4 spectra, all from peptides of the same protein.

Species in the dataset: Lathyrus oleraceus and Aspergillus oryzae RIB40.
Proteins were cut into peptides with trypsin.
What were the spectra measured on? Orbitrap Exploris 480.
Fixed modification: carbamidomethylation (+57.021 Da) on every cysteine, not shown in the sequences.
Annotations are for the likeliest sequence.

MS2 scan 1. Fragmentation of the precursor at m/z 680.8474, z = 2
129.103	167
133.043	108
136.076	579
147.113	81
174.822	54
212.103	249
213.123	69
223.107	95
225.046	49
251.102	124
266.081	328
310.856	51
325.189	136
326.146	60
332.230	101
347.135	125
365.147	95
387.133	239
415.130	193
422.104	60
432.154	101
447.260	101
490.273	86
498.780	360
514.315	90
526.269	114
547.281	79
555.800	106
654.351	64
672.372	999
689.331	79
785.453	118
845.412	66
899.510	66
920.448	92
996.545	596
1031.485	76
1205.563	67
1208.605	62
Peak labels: 147.113 y1, 332.230 y3, 447.260 y4, 672.372 y6, 785.453 y7, 899.510 y8, 996.545 y9, 498.780 y9++, 555.800 y10++, 251.102 b2, 365.147 b3, 689.331 b6, 129.103 y1-H2O, 654.351 y6-H2O, 490.273 y9-NH3++, 547.281 y10-NH3++, 347.135 b3-H2O, 223.107 a2, 212.103 int. NP, 325.189 int. PNI, 326.146 int. NPN, 136.076 imm Y
Best candidate: YSNPNIPQDGKK (0.99)

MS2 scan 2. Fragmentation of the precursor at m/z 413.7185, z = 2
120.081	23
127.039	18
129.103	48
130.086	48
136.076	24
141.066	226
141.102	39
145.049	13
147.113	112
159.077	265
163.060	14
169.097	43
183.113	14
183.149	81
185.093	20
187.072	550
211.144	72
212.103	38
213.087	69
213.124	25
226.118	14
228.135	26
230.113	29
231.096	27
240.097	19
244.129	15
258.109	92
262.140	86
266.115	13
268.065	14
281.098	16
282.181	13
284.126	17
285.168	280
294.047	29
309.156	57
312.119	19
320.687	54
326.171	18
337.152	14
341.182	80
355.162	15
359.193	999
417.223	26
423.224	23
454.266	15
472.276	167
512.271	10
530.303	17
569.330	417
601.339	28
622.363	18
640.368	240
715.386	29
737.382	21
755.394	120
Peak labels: 147.113 y1, 262.140 y2, 359.193 y3, 472.276 y4, 569.330 y5, 285.168 y5++, 640.368 y6, 320.687 y6++, 755.394 y7, 187.072 b2, 258.109 b3, 355.162 b4, 129.103 y1-H2O, 130.086 y1-NH3, 244.129 y2-H2O, 341.182 y3-H2O, 454.266 y4-H2O, 622.363 y6-H2O, 737.382 y7-H2O, 240.097 b3-H2O, 337.152 b4-H2O, 159.077 a2, 230.113 a3, 141.102 int. AP-CO, 169.097 int. AP, 183.149 int. PL-CO, 185.093 int. PD-CO, 211.144 int. PL, 213.087 int. PD, 282.181 int. APL, 284.126 int. DAP, 326.171 int. LPD, 423.224 int. PLPD
Best candidate: ADAPLPDK (0.99)

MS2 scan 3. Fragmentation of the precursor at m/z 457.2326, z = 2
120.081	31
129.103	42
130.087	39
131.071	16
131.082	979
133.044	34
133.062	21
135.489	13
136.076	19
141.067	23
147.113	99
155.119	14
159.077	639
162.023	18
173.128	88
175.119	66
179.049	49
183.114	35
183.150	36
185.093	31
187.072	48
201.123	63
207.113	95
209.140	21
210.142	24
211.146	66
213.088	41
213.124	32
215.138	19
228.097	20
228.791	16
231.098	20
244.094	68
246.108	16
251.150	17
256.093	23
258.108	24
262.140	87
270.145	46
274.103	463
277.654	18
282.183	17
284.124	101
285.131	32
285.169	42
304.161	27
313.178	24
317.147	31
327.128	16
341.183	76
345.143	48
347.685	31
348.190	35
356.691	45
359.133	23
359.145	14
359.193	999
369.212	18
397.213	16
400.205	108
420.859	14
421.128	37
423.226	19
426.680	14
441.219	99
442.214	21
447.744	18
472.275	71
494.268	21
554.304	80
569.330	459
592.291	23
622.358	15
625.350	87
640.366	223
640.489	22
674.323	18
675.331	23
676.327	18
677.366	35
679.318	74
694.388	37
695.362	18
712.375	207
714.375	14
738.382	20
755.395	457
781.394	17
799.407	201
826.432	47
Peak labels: 147.113 y1, 262.140 y2, 359.193 y3, 472.275 y4, 569.330 y5, 285.169 y5++, 640.366 y6, 755.395 y7, 826.432 y8, 159.077 b2, 274.103 b3, 345.143 b4, 129.103 y1-H2O, 130.087 y1-NH3, 341.183 y3-H2O, 622.358 y6-H2O, 141.067 b2-H2O, 256.093 b3-H2O, 327.128 b4-H2O, 131.082 a2, 246.108 a3, 317.147 a4, 183.150 int. PL-CO, 185.093 int. PD-CO, 187.072 int. AD, 211.146 int. PL, 213.088 int. PD, 258.108 int. ADA, 282.183 int. APL, 284.124 int. DAP, 423.226 int. PLPD
Best candidate: SADAPLPDK (0.99)

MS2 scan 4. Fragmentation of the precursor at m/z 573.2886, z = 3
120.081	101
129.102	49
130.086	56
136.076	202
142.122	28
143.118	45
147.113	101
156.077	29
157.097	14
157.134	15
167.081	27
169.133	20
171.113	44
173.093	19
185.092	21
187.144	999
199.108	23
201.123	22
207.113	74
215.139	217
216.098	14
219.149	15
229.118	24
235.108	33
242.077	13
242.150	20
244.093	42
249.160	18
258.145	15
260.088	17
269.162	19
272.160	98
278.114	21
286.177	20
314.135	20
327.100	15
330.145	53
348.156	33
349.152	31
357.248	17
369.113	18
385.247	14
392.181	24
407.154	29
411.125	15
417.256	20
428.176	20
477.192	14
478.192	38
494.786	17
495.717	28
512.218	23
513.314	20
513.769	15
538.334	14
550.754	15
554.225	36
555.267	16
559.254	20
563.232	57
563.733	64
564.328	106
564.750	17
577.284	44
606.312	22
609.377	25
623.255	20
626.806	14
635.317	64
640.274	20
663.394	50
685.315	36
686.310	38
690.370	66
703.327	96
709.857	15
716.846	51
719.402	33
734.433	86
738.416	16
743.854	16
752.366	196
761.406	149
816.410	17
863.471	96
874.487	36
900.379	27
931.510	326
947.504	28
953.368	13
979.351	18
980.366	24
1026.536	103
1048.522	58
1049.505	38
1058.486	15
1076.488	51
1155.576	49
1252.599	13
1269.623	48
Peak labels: 147.113 y1, 417.256 y3, 564.328 y4, 663.394 y5, 734.433 y6, 863.471 y7, 1026.536 y8, 513.769 y8++, 1155.576 y9, 1269.623 y10, 635.317 y10++, 716.846 y11++, 752.366 y12++, 215.139 b2, 286.177 b3, 129.102 y1-H2O, 130.086 y1-NH3, 1252.599 y10-NH3, 626.806 y10-NH3++, 743.854 y12-NH3++, 187.144 a2, 143.118 int. AV-CO, 171.113 int. AV, 207.113 int. AY-CO, 216.098 int. NE-CO, 235.108 int. AY, 244.093 int. NE, 278.114 int. YN, 349.152 int. AYN, 407.154 int. YNE, 478.192 int. AYNE, 120.081 imm F, 136.076 imm Y
Best candidate: TIAYNEYEAVFNRK (0.99)

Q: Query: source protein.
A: DNA, SC005 (AO090005000386, Q2USK9, Aspergillus oryzae).

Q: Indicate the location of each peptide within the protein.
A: SADAPLPDK (32-40), ADAPLPDK (33-40), YSNPNIPQDGKK (96-107), TIAYNEYEAVFNRK (241-254).

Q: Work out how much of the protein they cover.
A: Coverage 12% (35/284 residues).